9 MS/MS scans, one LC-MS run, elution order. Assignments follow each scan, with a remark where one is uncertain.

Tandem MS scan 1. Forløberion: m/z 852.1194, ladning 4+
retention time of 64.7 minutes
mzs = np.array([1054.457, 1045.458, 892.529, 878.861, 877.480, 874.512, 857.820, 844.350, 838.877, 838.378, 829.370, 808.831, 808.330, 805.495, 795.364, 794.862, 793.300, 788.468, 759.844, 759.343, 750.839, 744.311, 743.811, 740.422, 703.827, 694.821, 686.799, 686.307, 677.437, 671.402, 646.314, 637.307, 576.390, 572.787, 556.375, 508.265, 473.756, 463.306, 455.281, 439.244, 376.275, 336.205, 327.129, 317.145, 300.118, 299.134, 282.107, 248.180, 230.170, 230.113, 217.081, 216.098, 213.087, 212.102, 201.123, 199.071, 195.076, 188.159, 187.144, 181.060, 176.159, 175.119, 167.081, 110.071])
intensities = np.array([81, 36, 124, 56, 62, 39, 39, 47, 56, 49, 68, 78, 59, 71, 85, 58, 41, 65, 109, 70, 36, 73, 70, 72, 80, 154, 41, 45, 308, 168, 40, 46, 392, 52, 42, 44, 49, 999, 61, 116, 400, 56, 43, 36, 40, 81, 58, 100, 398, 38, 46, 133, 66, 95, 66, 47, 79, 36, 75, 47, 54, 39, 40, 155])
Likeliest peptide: [+229.1629]-GLRDS[+79.9663]HS[+79.9663]S[+79.9663]EEDEASSQTDLSQTISK[+229.1629]
Match confidence: unlikely, 15%
Other possibilities: [+229.1629]-GLRDS[+79.9663]HS[+79.9663]SEEDEAS[+79.9663]SQTDLSQTISK[+229.1629], unlikely, 10%; [+229.1629]-GLRDS[+79.9663]HSS[+79.9663]EEDEAS[+79.9663]SQTDLSQTISK[+229.1629], unlikely, 10%; [+229.1629]-GLRDS[+79.9663]HS[+79.9663]SEEDEASS[+79.9663]QTDLSQTISK[+229.1629], unlikely, 10%
Localization is not certain.
Measured neutral mass: 3404.448 Da
Peak annotations (first sequence): 110.071 -> imm(H), 199.071 -> int. TD-H2O, 201.123 -> int. LS, 212.102 -> int. QT-H2O, 216.098 -> int. SQ, 217.081 -> int. TD, 230.113 -> int. QT, 230.170 -> tag ion, 299.134 -> int. SQT-H2O, 317.145 -> int. SQT, 336.205 -> b_4++, 376.275 -> y_1+, 439.244 -> b_6-H3PO4++, 463.306 -> y_2+, 556.375 -> b_3+, 576.390 -> y_3+, 671.402 -> b_4+, 677.437 -> y_4+, 740.422 -> b_5-H3PO4+, 788.468 -> y_5-NH3+, 805.495 -> y_5+, 874.512 -> y_6-H2O+, 877.480 -> b_6-H3PO4+, 892.529 -> y_6+

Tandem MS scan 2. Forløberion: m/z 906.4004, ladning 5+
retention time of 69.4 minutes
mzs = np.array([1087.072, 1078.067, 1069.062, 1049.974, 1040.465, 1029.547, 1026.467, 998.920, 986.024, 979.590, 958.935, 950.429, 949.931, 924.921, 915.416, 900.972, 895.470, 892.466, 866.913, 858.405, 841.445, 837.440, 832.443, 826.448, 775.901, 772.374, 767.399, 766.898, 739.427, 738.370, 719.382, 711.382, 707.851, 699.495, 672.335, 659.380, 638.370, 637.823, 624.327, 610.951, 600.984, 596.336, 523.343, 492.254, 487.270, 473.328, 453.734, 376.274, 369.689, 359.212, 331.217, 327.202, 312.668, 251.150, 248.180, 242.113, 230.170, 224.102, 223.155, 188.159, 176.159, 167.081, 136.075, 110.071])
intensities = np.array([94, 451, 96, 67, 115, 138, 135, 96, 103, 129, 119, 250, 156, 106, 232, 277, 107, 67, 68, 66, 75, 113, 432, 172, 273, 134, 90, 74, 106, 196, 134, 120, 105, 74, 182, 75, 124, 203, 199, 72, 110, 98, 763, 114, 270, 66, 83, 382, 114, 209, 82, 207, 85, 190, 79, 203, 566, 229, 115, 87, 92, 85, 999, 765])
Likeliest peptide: [+229.1629]-EQHNVS[+79.9663]PRDSAEGNDS[+79.9663]YPSGIHLELQRES[+79.9663]STDFK[+229.1629]
Match confidence: possible, 50%
Other possibilities: [+229.1629]-EQHNVS[+79.9663]PRDSAEGNDSY[+79.9663]PSGIHLELQRES[+79.9663]STDFK[+229.1629], unlikely, 15%; [+229.1629]-EQHNVS[+79.9663]PRDS[+79.9663]AEGNDSYPSGIHLELQRES[+79.9663]STDFK[+229.1629], unlikely, 15%; [+229.1629]-EQHNVS[+79.9663]PRDSAEGNDSYPS[+79.9663]GIHLELQRES[+79.9663]STDFK[+229.1629], unlikely, 10%
Localization is not certain.
Protein's organism: Homo sapiens | Measured neutral mass: 4526.966 Da
Peak annotations (first sequence): 110.071 -> imm(H), 136.075 -> imm(Y), 223.155 -> int. IH-CO, 224.102 -> int. PSG-H2O, 230.170 -> tag ion, 242.113 -> int. PSG, 251.150 -> int. IH, 312.668 -> b_3++, 331.217 -> a_1+, 359.212 -> b_1+, 369.689 -> b_4++, 376.274 -> y_1+, 453.734 -> b_6-H3PO4++, 487.270 -> b_2+, 492.254 -> int. PSGIH, 523.343 -> y_2+, 596.336 -> a_3+, 624.327 -> b_3+, 637.823 -> b_9-H3PO4++, 638.370 -> y_3+, 711.382 -> y_10-H3PO4++, 738.370 -> b_4+, 775.901 -> y_11-H3PO4++, 826.448 -> y_5+, 832.443 -> y_12-H3PO4++, 837.440 -> b_5+, 866.913 -> b_14-H3PO4++, 895.470 -> y_6-H3PO4+, 900.972 -> y_13-H3PO4++, 986.024 -> y_15-H3PO4++, 1029.547 -> y_16-H3PO4++, 1078.067 -> y_17-H3PO4++

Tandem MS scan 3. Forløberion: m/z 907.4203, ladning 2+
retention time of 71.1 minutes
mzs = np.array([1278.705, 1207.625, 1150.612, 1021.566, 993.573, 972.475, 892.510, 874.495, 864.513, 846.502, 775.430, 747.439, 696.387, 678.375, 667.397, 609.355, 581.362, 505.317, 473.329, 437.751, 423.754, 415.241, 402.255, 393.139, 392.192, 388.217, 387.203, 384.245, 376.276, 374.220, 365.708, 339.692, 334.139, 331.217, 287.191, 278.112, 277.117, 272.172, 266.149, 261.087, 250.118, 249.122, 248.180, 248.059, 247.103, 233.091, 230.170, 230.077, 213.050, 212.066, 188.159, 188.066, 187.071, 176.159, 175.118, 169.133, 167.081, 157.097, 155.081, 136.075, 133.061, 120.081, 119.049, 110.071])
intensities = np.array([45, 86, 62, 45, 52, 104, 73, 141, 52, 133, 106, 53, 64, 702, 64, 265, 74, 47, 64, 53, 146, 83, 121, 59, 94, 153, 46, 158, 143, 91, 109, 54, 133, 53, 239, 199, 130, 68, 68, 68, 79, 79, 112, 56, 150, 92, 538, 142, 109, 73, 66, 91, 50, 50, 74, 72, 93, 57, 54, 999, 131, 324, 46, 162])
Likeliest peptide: [+229.1629]-GPPQS[+79.9663]PVFEGVYNN
Match confidence: confident, 99%
PTMs: a TMT 6/10/11-plex tag on the N-terminus and phosphorylation on S5 | Monoisotopic mass: 1812.8287 Da | Protein's organism: Homo sapiens | Measured neutral mass: 1812.826 Da
Peak annotations: 120.081 -> imm(F), 133.061 -> y_1+, 136.075 -> imm(Y), 157.097 -> int. GV, 187.071 -> int. EG, 230.077 -> y_2-NH3+, 230.170 -> tag ion, 247.103 -> y_2+, 249.122 -> int. FE-CO, 250.118 -> int. YN-CO, 277.117 -> int. FE, 278.112 -> int. YN, 287.191 -> b_1+, 334.139 -> int. FEG, 384.245 -> b_2+, 393.139 -> y_3-NH3+, 581.362 -> a_4+, 609.355 -> b_4+, 678.375 -> b_5-H3PO4+, 775.430 -> b_6-H3PO4+, 874.495 -> b_7-H3PO4+, 972.475 -> b_7+, 1021.566 -> b_8-H3PO4+, 1150.612 -> b_9-H3PO4+, 1207.625 -> b_10-H3PO4+

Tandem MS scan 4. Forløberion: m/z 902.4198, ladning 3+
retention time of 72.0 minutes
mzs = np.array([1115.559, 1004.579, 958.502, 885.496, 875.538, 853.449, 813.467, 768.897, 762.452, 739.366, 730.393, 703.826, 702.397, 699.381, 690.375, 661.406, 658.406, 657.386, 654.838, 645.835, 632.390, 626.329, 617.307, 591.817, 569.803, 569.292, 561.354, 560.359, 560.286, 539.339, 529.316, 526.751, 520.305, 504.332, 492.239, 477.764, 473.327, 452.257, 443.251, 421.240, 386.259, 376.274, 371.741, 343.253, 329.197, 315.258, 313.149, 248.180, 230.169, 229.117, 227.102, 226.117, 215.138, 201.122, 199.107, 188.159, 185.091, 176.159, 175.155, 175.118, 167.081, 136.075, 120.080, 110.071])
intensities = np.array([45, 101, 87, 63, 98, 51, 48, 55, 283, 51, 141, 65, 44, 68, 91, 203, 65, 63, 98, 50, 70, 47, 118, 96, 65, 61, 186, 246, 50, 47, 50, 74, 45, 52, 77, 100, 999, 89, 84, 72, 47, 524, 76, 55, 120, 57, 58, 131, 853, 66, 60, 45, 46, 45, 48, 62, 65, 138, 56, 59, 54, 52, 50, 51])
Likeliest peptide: [+229.1629]-TRTS[+79.9663]IDS[+79.9663]IDS[+79.9663]GVELTTSPK[+229.1629]
Match confidence: possible, 40%
Other possibilities: [+229.1629]-T[+79.9663]RTSIDS[+79.9663]IDS[+79.9663]GVELTTSPK[+229.1629], unlikely, 35%; [+229.1629]-TRT[+79.9663]SIDS[+79.9663]IDS[+79.9663]GVELTTSPK[+229.1629], unlikely, 20%
Localization is not certain.
Protein's organism: Homo sapiens | Measured neutral mass: 2704.238 Da
Peak annotations (first sequence): 167.081 -> int. SP-H2O, 185.091 -> int. SP, 201.122 -> int. ID-CO, 215.138 -> int. LT, 229.117 -> int. ID, 230.169 -> tag ion, 329.197 -> b_4-H3PO4++, 376.274 -> y_1+, 443.251 -> b_6-H3PO4++, 473.327 -> y_2+, 492.239 -> b_6++, 526.751 -> b_7-H3PO4++, 560.359 -> y_3+, 657.386 -> b_4-H3PO4+, 661.406 -> y_4+, 762.452 -> y_5+, 875.538 -> y_6+, 885.496 -> b_6-H3PO4+, 1004.579 -> y_7+

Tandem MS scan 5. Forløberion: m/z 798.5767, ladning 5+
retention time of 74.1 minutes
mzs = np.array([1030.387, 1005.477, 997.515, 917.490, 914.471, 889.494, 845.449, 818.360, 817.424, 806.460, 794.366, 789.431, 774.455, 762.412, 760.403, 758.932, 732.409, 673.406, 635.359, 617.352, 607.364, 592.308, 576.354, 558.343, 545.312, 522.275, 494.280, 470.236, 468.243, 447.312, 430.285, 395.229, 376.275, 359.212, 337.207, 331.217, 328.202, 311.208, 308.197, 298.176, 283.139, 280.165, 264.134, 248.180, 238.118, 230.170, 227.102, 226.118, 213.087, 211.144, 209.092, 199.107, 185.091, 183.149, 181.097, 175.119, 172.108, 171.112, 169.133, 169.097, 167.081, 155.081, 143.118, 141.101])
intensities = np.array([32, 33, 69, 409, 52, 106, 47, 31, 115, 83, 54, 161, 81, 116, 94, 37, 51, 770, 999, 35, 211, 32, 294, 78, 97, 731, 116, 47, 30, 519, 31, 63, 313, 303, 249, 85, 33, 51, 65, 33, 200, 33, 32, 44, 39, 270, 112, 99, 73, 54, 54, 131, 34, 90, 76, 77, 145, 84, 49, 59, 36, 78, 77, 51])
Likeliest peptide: [+229.1629]-EYIPGQPPLSQSSDSS[+79.9663]PTRNS[+79.9663]EPAGLETPEAK[+229.1629] picked at isotope +1
Match confidence: unlikely, 10%
Other possibilities: [+229.1629]-EYIPGQPPLS[+79.9663]QSSDSS[+79.9663]PTRNSEPAGLETPEAK[+229.1629] picked at isotope +1, unlikely, 10%; [+229.1629]-EYIPGQPPLSQSSDS[+79.9663]S[+79.9663]PTRNSEPAGLETPEAK[+229.1629] picked at isotope +1, unlikely, 10%; [+229.1629]-EYIPGQPPLSQSS[+79.9663]DSS[+79.9663]PTRNSEPAGLETPEAK[+229.1629] picked at isotope +1, unlikely, 10%
Localization is not certain.
Measured neutral mass: 3987.847 Da (M+1 peak)
Peak annotations (first sequence): 141.101 -> int. PA-CO, 143.118 -> int. GL-CO, 155.081 -> int. PG, 169.097 -> int. PA, 171.112 -> int. GL, 181.097 -> int. PT-H2O, 183.149 -> int. IP-CO, 199.107 -> int. PT, 209.092 -> int. EP-H2O, 211.144 -> int. IP, 226.118 -> int. QP, 227.102 -> int. EP, 230.170 -> tag ion, 280.165 -> y_3-NH3++, 283.139 -> int. PGQ, 298.176 -> int. PLS, 308.197 -> int. PPL, 328.202 -> y_4-H2O++, 331.217 -> a_1+, 337.207 -> y_4++, 359.212 -> b_1+, 376.275 -> y_1+, 395.229 -> int. PPLS, 430.285 -> y_2-NH3+, 447.312 -> y_2+, 468.243 -> int. PAGLE, 494.280 -> a_2+, 522.275 -> b_2+, 558.343 -> y_3-H2O+, 576.354 -> y_3+, 607.364 -> a_3+, 617.352 -> b_3-H2O+, 635.359 -> b_3+, 673.406 -> y_4+, 732.409 -> b_4+, 774.455 -> y_5+, 789.431 -> b_5+, 889.494 -> a_6+, 917.490 -> b_6+, 997.515 -> b_7-NH3+

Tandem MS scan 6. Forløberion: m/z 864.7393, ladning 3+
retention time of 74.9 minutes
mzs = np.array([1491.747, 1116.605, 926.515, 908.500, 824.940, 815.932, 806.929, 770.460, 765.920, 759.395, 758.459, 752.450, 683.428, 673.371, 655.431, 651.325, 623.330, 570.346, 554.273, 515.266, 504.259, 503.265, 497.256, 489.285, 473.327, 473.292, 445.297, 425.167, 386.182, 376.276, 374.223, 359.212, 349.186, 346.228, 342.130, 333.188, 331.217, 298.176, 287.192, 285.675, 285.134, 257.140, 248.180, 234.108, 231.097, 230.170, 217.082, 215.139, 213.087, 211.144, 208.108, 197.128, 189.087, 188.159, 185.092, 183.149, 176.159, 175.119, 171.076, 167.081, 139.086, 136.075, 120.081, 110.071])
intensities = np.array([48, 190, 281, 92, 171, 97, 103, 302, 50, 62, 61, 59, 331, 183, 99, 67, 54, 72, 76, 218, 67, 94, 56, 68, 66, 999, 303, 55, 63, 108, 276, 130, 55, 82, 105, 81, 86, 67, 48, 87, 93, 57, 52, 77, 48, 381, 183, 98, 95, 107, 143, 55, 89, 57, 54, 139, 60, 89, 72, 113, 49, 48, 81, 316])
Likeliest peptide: [+229.1629]-GSVPLSSS[+79.9663]PPATHFPDETEITN
Match confidence: possible, 60%
Other possibilities: [+229.1629]-GSVPLSS[+79.9663]SPPATHFPDETEITN, unlikely, 20%; [+229.1629]-GSVPLSSSPPATHFPDET[+79.9663]EITN, unlikely, 5%
Localization is not certain.
Protein's organism: Homo sapiens | Measured neutral mass: 2591.196 Da
Peak annotations (first sequence): 110.071 -> imm(H), 120.081 -> imm(F), 183.149 -> int. PL-CO, 185.092 -> int. PD-CO, 197.128 -> int. VP, 211.144 -> int. PL, 213.087 -> int. PD, 215.139 -> int. IT, 217.082 -> y_2-NH3+, 230.170 -> tag ion, 231.097 -> int. ET, 234.108 -> y_2+, 257.140 -> int. HF-CO, 285.134 -> int. HF, 287.192 -> b_1+, 298.176 -> int. PLS, 342.130 -> int. PDE, 346.228 -> a_2+, 374.223 -> b_2+, 386.182 -> int. THF, 445.297 -> a_3+, 473.292 -> b_3+, 504.259 -> int. PPATH, 554.273 -> int. PATHF, 570.346 -> b_4+, 651.325 -> int. PPATHF, 655.431 -> a_5+, 683.428 -> b_5+, 752.450 -> b_6-H2O+, 770.460 -> b_6+, 926.515 -> b_8-H3PO4+

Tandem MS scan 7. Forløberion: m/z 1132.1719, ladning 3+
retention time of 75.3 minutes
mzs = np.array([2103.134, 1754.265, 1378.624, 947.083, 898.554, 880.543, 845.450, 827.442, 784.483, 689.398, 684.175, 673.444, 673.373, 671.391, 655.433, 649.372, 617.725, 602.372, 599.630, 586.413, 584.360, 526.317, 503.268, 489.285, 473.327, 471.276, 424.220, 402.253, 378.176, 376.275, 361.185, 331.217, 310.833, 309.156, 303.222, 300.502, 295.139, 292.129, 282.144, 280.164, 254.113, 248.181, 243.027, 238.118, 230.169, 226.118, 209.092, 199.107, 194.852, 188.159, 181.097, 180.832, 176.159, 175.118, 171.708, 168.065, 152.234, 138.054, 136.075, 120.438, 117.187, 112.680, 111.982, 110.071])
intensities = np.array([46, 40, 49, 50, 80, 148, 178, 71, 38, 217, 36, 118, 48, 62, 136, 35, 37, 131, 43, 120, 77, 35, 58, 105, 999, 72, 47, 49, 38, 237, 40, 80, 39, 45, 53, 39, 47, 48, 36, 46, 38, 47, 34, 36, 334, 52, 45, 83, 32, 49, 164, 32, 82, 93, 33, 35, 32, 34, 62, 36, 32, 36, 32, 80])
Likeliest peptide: [+229.1629]-TASISSS[+79.9663]PS[+79.9663]EGTPTVGSYGC[+57.0215]T[+79.9663]PQSLPK[+229.1629]
Match confidence: unlikely, 30%
Other possibilities: [+229.1629]-TASISSS[+79.9663]PS[+79.9663]EGT[+79.9663]PTVGSYGC[+57.0215]TPQSLPK[+229.1629], unlikely, 20%; [+229.1629]-TASISS[+79.9663]SPS[+79.9663]EGTPTVGSYGC[+57.0215]T[+79.9663]PQSLPK[+229.1629], unlikely, 10%; [+229.1629]-TASISSS[+79.9663]PS[+79.9663]EGTPTVGS[+79.9663]YGC[+57.0215]TPQSLPK[+229.1629], unlikely, 5%
Localization is not certain.
Measured neutral mass: 3393.494 Da
Peak annotations (first sequence): 136.075 -> imm(Y), 181.097 -> int. TP-H2O, 199.107 -> int. TP, 226.118 -> int. PQ, 230.169 -> tag ion, 303.222 -> a_1+, 331.217 -> b_1+, 376.275 -> y_1+, 402.253 -> b_2+, 471.276 -> b_3-H2O+, 473.327 -> y_2+, 489.285 -> b_3+, 584.360 -> b_4-H2O+, 586.413 -> y_3+, 602.372 -> b_4+, 655.433 -> y_4-H2O+, 671.391 -> b_5-H2O+, 673.444 -> y_4+, 689.398 -> b_5+, 845.450 -> b_7-H3PO4+, 880.543 -> y_6-H2O+, 898.554 -> y_6+

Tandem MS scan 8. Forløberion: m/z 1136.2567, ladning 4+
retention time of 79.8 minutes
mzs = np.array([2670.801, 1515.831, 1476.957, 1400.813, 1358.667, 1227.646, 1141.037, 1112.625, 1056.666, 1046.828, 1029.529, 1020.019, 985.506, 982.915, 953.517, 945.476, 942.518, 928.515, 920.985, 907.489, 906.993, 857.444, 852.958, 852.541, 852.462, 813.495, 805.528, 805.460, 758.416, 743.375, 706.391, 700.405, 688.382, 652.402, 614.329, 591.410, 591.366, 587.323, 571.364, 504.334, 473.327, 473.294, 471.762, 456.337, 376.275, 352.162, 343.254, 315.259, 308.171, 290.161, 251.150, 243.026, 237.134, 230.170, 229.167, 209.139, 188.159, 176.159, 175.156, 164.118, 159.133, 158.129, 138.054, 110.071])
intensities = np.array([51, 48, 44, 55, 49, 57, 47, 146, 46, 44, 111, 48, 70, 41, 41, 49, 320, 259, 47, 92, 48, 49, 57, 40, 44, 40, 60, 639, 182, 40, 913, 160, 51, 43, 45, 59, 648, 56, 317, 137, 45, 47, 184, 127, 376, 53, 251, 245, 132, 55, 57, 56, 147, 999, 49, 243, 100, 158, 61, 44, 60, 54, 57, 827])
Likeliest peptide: [+229.1629]-ILDELDK[+229.1629]DDSTHES[+79.9663]LSQES[+79.9663]ES[+79.9663]EEDGIHVDSQK[+229.1629]
Match confidence: unlikely, 30%
Other possibilities: [+229.1629]-ILDELDK[+229.1629]DDSTHES[+79.9663]LS[+79.9663]QESES[+79.9663]EEDGIHVDSQK[+229.1629], unlikely, 30%; [+229.1629]-ILDELDK[+229.1629]DDSTHES[+79.9663]LS[+79.9663]QES[+79.9663]ESEEDGIHVDSQK[+229.1629], unlikely, 30%; [+229.1629]-ILDELDK[+229.1629]DDSTHESLS[+79.9663]QES[+79.9663]ES[+79.9663]EEDGIHVDSQK[+229.1629], unlikely, 5%
Localization is not certain.
Protein's organism: Homo sapiens | Measured neutral mass: 4540.998 Da
Peak annotations (first sequence): 110.071 -> imm(H), 209.139 -> int. HV-CO, 230.170 -> tag ion, 237.134 -> int. HV, 251.150 -> int. IH, 308.171 -> int. GIH, 315.259 -> a_1+, 343.254 -> b_1+, 352.162 -> int. HVD, 376.275 -> y_1+, 456.337 -> b_2+, 471.762 -> y_6++, 473.294 -> int. DK[+229.1629], 504.334 -> y_2+, 571.364 -> b_3+, 591.366 -> y_3+, 614.329 -> y_9++, 688.382 -> y_4-H2O+, 700.405 -> b_4+, 706.391 -> y_4+, 743.375 -> y_11++, 758.416 -> b_9++, 805.460 -> y_5+, 813.495 -> b_5+, 852.462 -> b_11++, 852.958 -> b_11++ isotope, 920.985 -> b_12++, 928.515 -> b_6+, 942.518 -> y_6+, 985.506 -> b_13++, 1020.019 -> b_14-H3PO4++, 1112.625 -> y_8+, 1227.646 -> y_9+, 1400.813 -> b_8+, 1515.831 -> b_9+

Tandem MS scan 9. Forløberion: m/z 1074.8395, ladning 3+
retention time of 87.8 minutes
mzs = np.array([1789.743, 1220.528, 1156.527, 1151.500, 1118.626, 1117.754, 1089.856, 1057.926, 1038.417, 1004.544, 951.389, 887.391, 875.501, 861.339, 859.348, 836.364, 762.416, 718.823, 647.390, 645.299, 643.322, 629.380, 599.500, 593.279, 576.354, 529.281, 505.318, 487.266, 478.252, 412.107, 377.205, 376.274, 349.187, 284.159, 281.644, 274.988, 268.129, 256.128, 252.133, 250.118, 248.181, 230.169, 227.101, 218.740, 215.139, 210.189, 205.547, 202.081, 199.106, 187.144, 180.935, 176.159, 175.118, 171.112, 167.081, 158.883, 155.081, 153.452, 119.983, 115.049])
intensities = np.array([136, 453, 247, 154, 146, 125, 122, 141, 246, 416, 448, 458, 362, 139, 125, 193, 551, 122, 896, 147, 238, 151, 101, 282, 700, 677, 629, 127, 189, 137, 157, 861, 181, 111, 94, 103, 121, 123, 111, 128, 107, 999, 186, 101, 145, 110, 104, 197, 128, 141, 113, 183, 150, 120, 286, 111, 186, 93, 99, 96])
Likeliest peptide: [+229.1629]-M[+15.9949]TN[+0.9840]NEDS[+79.9663]LSPTSSTLSNLELDAAEK[+229.1629]
Match confidence: probable, 85%
PTMs: a TMT 6/10/11-plex tag on the N-terminus, oxidation on M1, deamidation on N3, phosphorylation on S7 and a TMT 6/10/11-plex tag on K25 | Monoisotopic mass: 3221.4940 Da | Protein's organism: Homo sapiens | Measured neutral mass: 3221.497 Da
Peak annotations: 171.112 -> int. PT-CO, 187.144 -> int. TL-CO, 199.106 -> int. PT, 202.081 -> int. SN, 215.139 -> int. TL, 230.169 -> tag ion, 376.274 -> y_1+, 377.205 -> b_1+, 478.252 -> b_2+, 505.318 -> y_2+, 529.281 -> b_3-CH4SO+, 576.354 -> y_3+, 593.279 -> b_3+, 629.380 -> y_4-H2O+, 643.322 -> b_4-CH4SO+, 647.390 -> y_4+, 762.416 -> y_5+, 836.364 -> b_5+, 875.501 -> y_6+, 887.391 -> b_6-CH4SO+, 951.389 -> b_6+, 1004.544 -> y_7+, 1220.528 -> b_9-H3PO4+

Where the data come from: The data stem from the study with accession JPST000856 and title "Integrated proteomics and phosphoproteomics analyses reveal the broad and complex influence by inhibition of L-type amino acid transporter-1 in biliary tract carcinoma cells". Sample: Homo sapiens. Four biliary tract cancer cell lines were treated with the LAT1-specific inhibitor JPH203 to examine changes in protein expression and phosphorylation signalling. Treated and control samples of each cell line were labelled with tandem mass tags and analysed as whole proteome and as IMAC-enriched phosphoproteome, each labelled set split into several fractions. Experimental condition: strain: KKU-100; material: biliary tract cancer cells; extract: IMAC phosphopeptide enrichment. Digestion protease: trypsin. The spectra were recorded on Q Exactive.